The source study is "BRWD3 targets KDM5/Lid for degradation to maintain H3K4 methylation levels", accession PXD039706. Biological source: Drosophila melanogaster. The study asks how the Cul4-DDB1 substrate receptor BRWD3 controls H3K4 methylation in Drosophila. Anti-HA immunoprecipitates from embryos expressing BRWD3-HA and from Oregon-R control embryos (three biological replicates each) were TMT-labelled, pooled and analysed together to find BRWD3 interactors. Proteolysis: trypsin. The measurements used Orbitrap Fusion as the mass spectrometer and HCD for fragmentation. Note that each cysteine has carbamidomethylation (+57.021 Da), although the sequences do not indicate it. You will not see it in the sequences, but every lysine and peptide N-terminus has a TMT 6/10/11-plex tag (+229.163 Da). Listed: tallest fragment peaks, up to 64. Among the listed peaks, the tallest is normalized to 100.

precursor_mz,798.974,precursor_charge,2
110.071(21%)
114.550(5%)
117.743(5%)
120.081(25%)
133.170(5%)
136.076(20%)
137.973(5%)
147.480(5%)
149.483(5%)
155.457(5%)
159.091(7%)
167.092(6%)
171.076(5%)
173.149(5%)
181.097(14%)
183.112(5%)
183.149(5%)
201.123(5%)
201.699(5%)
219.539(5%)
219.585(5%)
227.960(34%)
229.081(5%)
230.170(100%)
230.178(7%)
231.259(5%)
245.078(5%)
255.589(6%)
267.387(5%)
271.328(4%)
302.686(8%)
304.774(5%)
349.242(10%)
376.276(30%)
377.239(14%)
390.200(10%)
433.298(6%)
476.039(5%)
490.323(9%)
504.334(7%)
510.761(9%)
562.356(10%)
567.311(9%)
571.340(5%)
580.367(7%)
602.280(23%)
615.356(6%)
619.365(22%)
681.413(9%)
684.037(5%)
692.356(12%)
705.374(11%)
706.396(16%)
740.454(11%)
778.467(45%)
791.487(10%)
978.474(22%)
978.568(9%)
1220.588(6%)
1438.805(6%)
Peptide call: FLESLPTFGK
ID confidence: 99%
PTMs: only the fixed ones | Monoisotopic mass: 1595.9329 Da | Share of listed intensity explained: 44% | Cleavages seen: 9 of 9 | Protein's organism: Drosophila melanogaster | Precursor neutral mass: 1595.933 Da
Interpreted peaks:
120.081: immonium F
230.170: intact tag
349.242: a1
376.276: y1
377.239: b1
433.298: y2
490.323: b2
562.356: y3-H2O
580.367: y3
619.365: b3
681.413: y4
706.396: b4
778.467: y5